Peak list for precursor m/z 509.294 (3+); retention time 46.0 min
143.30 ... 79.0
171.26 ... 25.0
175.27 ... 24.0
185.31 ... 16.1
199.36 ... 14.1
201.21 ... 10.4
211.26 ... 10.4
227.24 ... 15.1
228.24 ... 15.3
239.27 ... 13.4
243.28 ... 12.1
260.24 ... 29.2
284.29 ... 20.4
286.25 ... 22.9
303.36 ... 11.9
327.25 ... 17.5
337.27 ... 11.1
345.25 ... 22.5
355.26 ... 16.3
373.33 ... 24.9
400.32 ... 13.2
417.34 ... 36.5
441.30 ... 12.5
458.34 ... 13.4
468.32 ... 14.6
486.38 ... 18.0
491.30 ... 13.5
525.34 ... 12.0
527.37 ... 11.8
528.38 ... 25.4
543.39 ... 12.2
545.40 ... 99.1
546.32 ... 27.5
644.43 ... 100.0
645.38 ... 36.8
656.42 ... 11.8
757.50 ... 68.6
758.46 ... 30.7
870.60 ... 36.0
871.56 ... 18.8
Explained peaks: 175.27 = y1 +R, 303.36 = y2 +Q, 417.34 = y3 +N, 545.40 = y4 +Q, 644.43 = y5 +V, 757.50 = y6 +L, 870.60 = y7 +L, 171.26 = b2 +GL, 284.29 = b3 +I, 486.38 = b5 +SD, 543.39 = b6 +G, 656.42 = b7 +L, 491.30 = b10(2+) +LLV, 286.25 = y2-NH3, 400.32 = y3-NH3, 527.37 = y4-H2O, 528.38 = y4-NH3, 468.32 = b5-H2O, 525.34 = b6-H2O, 143.30 = a2, 458.34 = a5, 546.32 = y4 iso1, 645.38 = y5 iso1, 758.46 = y6 iso1, 871.56 = y7 iso1
Leading candidate: GLISDGLLLVQNQR - very high
PTMs: none | Chemical formula: C66H116N20O21 | Intensity explained: 76% | Backbone bonds with an ion: 11 of 13 | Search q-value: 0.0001 | Taxon: Apis mellifera | Measured neutral mass: 1524.860 Da

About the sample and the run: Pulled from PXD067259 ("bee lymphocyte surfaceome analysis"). Species: Apis mellifera. Conditions of this sample: material: hemocytes; extract: cell-surface tryptic shaving peptides. Enzyme: trypsin. For these measurements the instrument was Orbitrap Exploris 240 and fragmentation was done by HCD. MS2 resolution: low (0.5 m/z tolerance).